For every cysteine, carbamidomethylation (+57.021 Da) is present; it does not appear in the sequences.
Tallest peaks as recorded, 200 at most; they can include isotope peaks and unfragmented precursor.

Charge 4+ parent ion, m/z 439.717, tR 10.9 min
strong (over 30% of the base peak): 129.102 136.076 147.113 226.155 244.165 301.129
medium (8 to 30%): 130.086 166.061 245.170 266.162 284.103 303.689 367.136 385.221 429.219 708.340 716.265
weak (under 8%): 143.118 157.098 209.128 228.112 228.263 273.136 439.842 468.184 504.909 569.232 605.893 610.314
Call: YHKPTGLM[Oxidation]TTHNDPK [90%]
Elemental formula: C76H118N22O24S
Share of listed intensity explained: 75%
Precursor neutral mass: 1754.839 Da
Order not fixed by the main ion series: Y1-H2, P4-D13
Explained peaks:
| m/z | ion |
|---|---|
| 147.11 | y1 |
| 244.17 | y2 |
| 301.13 | b2 |
| 429.22 | b3 |
| 129.10 | y1-H2O |
| 130.09 | y1-NH3 |
| 226.16 | y2-H2O |
| 273.14 | a2 |
| 266.16 | internal HK |
| 367.14 | internal HND |
| 468.18 | internal THND |
| 136.08 | Y immonium |
| 245.17 | y2 isotope |

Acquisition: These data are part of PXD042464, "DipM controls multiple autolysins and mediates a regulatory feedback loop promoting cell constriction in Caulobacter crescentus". Sample organism: Caulobacter vibrioides. Recorded for this sample: strain: NA1000 derivative; material: cells; extract: anti-FLAG co-immunoprecipitation after formaldehyde crosslinking. Protein digestion was performed with trypsin. Instrument: Q Exactive Plus, HCD.